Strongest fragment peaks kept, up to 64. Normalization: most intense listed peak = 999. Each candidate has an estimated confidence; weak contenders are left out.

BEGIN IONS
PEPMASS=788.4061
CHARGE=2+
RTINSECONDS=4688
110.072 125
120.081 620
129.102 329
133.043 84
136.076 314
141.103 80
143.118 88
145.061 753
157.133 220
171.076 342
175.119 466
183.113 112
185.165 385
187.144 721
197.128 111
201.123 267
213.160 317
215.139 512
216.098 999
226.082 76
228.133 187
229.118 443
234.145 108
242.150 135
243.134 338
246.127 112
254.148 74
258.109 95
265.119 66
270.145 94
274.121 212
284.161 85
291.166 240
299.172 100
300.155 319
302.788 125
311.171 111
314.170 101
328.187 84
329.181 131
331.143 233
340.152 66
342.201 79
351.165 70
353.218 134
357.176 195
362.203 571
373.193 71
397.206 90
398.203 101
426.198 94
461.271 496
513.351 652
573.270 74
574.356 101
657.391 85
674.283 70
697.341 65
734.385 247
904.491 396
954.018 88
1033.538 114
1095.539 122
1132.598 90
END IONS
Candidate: SGALDVEGLC(+57.02)IVAGSK
Confidence: almost certain, 99%
PTMs: carbamidomethylation on C10; Formula: C66H114N18O24S; Precursor mass error: +0.2 ppm; Matched intensity: 42%; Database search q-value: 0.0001; Species: Saccharomyces cerevisiae
Fragment ions:
ion	m/z
b(3)	216.098
b(2)	145.061
y(4)	362.203
y(5)	461.271
y(9)	904.491
y(1)-H2O	129.102
internal-ALD	300.155
y(7)	734.385
y(3)	291.166
internal-GLC(+57.02)	331.143
internal-GALD	357.176
internal-VAG	228.133
internal-GAL	242.150
b(4)	329.181
y(10)	1033.538
b(4)-H2O	311.171
y(2)	234.145
y(6)	574.356
b(5)-H2O	426.198
y(11)	1132.598
Imm-C(cam)	133.043
internal-LDV	328.187
internal-C(+57.02)IV	373.193

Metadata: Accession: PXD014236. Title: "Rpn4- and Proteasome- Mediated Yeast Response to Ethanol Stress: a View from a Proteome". The sample material stems from Saccharomyces cerevisiae. The sample: medium: YPD. The digesting enzyme was trypsin. Run on Q Exactive HF.